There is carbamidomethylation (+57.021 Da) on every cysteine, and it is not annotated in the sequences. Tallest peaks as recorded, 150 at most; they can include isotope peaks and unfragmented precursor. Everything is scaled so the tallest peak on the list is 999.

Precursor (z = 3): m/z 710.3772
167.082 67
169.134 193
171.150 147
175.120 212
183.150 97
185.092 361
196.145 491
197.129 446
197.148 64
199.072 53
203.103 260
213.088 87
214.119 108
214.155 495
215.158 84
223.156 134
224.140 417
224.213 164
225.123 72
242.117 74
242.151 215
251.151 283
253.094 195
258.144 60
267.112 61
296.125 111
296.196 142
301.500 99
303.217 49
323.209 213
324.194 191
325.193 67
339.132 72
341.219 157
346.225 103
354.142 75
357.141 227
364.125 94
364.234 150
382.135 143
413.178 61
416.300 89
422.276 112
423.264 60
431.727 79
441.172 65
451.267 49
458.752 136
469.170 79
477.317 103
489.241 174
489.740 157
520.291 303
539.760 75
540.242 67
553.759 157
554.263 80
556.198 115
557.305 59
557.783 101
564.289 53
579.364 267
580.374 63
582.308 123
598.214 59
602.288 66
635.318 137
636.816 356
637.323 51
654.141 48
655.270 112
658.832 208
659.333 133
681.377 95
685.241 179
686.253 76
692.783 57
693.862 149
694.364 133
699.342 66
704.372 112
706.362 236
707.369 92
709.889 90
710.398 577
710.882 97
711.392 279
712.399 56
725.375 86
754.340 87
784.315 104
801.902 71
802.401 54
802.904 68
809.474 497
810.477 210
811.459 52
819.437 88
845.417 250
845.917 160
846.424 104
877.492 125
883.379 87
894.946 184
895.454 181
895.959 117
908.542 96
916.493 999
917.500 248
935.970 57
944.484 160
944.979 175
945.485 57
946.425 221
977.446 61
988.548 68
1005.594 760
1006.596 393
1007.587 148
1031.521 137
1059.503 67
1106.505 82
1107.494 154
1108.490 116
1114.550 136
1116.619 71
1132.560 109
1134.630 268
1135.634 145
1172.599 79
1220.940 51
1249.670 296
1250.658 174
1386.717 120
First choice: QLVVSSEHDEPVVMYLRK
Assignment confidence: 0.99
Modified residues: none; Calculated mass: 2128.0987 Da; Mass error: +5.2 ppm; Explained intensity: 44%; Bonds covered: 13 of 17; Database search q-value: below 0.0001; Residues whose order the peaks leave open: Q1-L2, S6-E7, V13-M14, R17-K18
Assignments: a2 = 214.155 | a2+i = 215.158 | b2-18 = 224.140 | b2-17 = 225.123 | b2 = 242.151 | int PVV = 296.196 | y2 = 303.217 | b3-18 = 323.209 | b3-17 = 324.194 | b3 = 341.219 | int SEH = 354.142 | int EHD-18 = 364.125 | int EHD = 382.135 | y3 = 416.300 | b4-18 = 422.276 | b4-17 = 423.264 | b8-18(2+) = 431.727 | int SSEH = 441.172 | int SEHD = 469.170 | b9-18(2+) = 489.241 | b9-18(2+)+i = 489.740 | b10-18(2+) = 553.759 | b10-18(2+)+i = 554.263 | y4 = 579.364 | b11-18(2+) = 602.288 | y11(2+) = 693.862 | y11(2+)+i = 694.364 | p-18(3+) = 704.372 | b7-18 = 725.375 | y13(2+) = 801.902 | y13(2+)+i = 802.401 | y13(2+)+2i = 802.904 | y6 = 809.474 | y6+i = 810.477 | y14(2+) = 845.417 | y14(2+)+i = 845.917 | y14(2+)+2i = 846.424 | y15(2+) = 894.946 | y15(2+)+i = 895.454 | y15(2+)+2i = 895.959 | y7 = 908.542 | y16-17(2+) = 935.970 | y16(2+) = 944.484 | y16(2+)+i = 944.979 | y16(2+)+2i = 945.485 | y8 = 1005.594 | y8+i = 1006.596 | b10-18 = 1106.505 | b10-17 = 1107.494 | b10-17+i = 1108.490 | y9-18 = 1116.619 | y9 = 1134.630 | y9+i = 1135.634 | y10 = 1249.670 | y11 = 1386.717

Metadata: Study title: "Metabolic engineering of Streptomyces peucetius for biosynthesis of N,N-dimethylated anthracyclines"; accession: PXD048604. Sample species: Streptomyces peucetius subsp. caesius. The digestion used trypsin. Which instrument and fragmentation? Q Exactive HF and HCD.